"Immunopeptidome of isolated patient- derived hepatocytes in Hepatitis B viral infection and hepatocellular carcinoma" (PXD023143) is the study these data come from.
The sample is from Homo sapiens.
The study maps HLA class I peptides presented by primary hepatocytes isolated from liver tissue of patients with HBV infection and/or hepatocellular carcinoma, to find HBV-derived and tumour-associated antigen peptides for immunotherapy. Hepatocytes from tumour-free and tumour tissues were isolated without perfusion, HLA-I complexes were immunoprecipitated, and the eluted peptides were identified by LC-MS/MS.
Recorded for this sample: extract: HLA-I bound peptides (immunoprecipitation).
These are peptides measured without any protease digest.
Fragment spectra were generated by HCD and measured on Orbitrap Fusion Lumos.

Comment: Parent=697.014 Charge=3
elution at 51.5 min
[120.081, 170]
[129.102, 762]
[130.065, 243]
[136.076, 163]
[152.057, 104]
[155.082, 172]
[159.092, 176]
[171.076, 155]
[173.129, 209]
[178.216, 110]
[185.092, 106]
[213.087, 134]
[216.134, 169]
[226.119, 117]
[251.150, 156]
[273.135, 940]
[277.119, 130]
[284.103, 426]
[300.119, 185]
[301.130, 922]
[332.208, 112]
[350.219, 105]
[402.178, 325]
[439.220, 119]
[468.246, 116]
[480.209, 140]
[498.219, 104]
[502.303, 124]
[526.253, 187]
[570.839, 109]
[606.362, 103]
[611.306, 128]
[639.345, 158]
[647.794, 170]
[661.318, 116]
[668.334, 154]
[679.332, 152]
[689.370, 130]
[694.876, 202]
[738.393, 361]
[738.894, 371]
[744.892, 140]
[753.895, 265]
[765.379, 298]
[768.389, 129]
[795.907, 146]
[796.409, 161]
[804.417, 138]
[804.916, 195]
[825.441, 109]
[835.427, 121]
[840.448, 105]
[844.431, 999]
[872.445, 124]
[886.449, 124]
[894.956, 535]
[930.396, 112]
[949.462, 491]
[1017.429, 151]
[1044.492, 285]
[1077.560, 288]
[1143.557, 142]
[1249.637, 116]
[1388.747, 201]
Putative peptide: NWTPDSPTIKPSPAASKEY
Posterior probability: 0.99
Mods: none
Monoisotopic mass: 2088.0164 Da
Explained intensity: 58%
Cleavages seen: 10 of 18
Species: Homo sapiens
Neutral mass: 2088.020 Da
Peak identities:
y3: 439.220
y4: 526.253
y7: 765.379
y9: 949.462
y10: 1077.560
y13: 1388.747
y13++: 694.876
y14++: 738.393
y15++: 795.907
y16++: 844.431
y17++: 894.956
b2: 301.130
b3: 402.178
y16-H2O++: 835.427
y17-NH3++: 886.449
b2-NH3: 284.103
a2: 273.135
internal-SP: 185.092
internal-PD: 213.087
internal-SK: 216.134
internal-PDS: 300.119
internal-PDSPT: 498.219
internal-PDSPTI: 611.306
imm Y: 136.076
imm W: 159.092
y14++ isotope: 738.894
y15++ isotope: 796.409